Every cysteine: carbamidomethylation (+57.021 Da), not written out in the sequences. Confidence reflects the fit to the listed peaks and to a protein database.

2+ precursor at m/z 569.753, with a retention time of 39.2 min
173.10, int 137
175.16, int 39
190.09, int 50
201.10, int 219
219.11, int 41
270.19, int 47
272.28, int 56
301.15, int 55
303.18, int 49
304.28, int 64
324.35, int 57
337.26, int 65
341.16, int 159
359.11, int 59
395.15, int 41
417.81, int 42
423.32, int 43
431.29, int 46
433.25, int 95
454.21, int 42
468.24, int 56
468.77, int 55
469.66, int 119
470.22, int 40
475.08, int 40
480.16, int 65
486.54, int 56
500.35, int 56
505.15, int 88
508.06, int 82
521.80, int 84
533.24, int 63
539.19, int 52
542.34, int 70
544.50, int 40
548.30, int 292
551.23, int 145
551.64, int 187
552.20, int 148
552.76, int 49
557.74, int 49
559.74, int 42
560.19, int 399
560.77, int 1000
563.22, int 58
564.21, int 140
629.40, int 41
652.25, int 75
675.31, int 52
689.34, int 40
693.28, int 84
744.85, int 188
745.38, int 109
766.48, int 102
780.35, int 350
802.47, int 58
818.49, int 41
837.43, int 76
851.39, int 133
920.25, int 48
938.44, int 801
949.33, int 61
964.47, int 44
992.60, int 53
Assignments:
y1: 175.16
y2: 304.28
y3: 433.25
y4: 564.21
y5: 693.28
y6: 780.35
y7: 851.39
y8: 938.44
y8²⁺: 469.66
b2: 201.10
b9: 964.47
y5-H2O: 675.31
b3-H2O: 270.19
b4-H2O: 341.16
a2: 173.10
prec-H2O²⁺: 560.77
Call: SLSASEMEER 99%
Modifications: none
Chemical formula: C44H75N13O20S
Calculated monoisotopic mass: 1137.4972 Da
Neutral mass: 1137.491 Da

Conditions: Sample from Prymnesium parvum. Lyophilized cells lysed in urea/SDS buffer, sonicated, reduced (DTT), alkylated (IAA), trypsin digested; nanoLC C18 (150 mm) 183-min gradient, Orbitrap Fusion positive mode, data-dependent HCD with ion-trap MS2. Digestion: trypsin. Tandem mass spectra were obtained on Orbitrap Fusion by means of CID fragmentation. Low-resolution MS/MS; allow 0.5 m/z on fragment masses.